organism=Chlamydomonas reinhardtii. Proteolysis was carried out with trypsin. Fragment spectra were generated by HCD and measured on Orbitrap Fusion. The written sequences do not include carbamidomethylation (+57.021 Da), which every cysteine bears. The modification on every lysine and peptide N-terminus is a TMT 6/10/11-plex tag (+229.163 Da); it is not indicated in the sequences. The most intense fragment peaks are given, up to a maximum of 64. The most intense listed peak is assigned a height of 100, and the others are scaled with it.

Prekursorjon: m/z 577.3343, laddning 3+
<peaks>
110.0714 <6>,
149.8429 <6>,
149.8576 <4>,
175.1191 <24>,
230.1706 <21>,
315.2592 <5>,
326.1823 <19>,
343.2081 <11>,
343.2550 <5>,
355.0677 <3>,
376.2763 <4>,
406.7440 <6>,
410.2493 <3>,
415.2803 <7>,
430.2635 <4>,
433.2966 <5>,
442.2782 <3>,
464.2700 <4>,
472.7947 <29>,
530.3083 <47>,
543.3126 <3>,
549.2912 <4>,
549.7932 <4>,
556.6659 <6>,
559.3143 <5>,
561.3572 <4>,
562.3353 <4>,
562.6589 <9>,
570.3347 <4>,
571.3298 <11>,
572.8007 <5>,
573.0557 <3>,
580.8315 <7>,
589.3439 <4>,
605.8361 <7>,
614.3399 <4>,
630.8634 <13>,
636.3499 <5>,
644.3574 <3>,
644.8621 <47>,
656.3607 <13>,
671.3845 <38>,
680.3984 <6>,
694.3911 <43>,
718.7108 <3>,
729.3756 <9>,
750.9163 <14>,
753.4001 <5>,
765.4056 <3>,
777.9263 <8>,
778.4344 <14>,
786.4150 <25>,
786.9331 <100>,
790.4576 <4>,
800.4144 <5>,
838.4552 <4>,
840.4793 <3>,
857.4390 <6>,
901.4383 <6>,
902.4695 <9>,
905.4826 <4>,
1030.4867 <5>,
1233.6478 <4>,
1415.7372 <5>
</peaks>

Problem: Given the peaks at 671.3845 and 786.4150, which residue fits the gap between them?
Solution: The gap is 115.0305, which matches aspartate (D), residue mass 115.0269.

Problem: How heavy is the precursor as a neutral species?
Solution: The calculation (m/z − 1.00728) × 3 returns 1728.981 Da.

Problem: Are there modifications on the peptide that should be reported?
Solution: The answer is no.

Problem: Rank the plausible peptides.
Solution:
1) IKEDDTQVPAR (high)

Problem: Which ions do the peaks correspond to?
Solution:
530.3083,b5 2+
644.8621,b7 2+
694.3911,b8 2+
671.3845,y6
472.7947,b4 2+
786.4150,y7
175.1191,y1
230.1706,cleaved tag
326.1823,y3-NH3
778.4344,b10 2+
343.2081,y3
571.3298,parent-H2O 3+
580.8315,b6 2+
415.2803,b3 2+
901.4383,y8
1030.4867,y9
636.3499,b7-NH3 2+
315.2592,a1
343.2550,b1
570.3347,y5
442.2782,y4

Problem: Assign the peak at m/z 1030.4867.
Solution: m/z 1030.4867 represents y9, namely the last 9 residues (EDDTQVPAR), charge 1+.